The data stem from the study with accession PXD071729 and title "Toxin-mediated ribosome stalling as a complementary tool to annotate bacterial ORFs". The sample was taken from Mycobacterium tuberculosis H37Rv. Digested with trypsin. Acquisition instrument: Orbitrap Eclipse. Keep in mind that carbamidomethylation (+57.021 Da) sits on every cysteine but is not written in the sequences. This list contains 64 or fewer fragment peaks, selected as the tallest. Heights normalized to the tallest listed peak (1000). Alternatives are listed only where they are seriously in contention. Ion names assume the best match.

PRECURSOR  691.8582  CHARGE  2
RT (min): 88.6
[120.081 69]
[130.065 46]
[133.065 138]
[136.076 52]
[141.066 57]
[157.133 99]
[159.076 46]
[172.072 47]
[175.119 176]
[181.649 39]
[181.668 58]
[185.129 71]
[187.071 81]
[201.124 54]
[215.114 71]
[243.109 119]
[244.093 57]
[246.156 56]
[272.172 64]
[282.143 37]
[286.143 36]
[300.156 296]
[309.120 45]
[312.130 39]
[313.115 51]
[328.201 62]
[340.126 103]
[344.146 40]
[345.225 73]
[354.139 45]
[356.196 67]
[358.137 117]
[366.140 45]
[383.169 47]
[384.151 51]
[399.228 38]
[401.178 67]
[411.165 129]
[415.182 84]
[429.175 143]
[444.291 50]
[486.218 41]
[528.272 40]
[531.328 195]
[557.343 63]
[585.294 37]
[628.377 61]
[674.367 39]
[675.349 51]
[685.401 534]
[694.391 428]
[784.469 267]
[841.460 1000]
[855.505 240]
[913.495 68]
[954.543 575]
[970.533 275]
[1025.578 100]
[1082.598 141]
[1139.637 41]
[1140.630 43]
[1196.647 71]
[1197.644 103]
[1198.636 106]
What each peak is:
175.119,y1 +R
246.156,y2 +A
345.225,y3 +V
444.291,y4 +V
531.328,y5 +S
694.391,y6 +Y
841.460,y7 +F
954.543,y8 +I
1025.578,y9 +A
1082.598,y10 +G
1196.647,y12 +GG
187.071,b2 +AD
244.093,b3 +G
358.137,b5 +GG
429.175,b6 +A
328.201,y3-NH3
340.126,b5-H2O
411.165,b6-H2O
159.076,a2
401.178,a6
172.072,internal GGG
243.109,internal GGGA
120.081,imm(F)
136.076,imm(Y)
1197.644,y12 M+1
1198.636,y12 M+2
ID: ADGGGAIFYSVVAR
Match confidence: secure, 99%
Modifications: none | Molecular formula: C62H95N17O19 | Precursor error: +2.0 ppm | Explained intensity: 55% | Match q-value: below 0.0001 | Source protein: DNA 3'-5' helicase XPB (XPB, O53873) | Species: Mycobacterium tuberculosis | Neutral mass: 1381.702 Da | Residues whose order the peaks leave open: A1-D2
Probable co-eluting peptide: LADLDAVGAAITPR/2 at m/z 691.89, with b2 185.129, y2 272.172, b3 300.156, y5 557.343, y6 628.377, y7 685.401, y8 784.469, y9 855.505, y10 970.533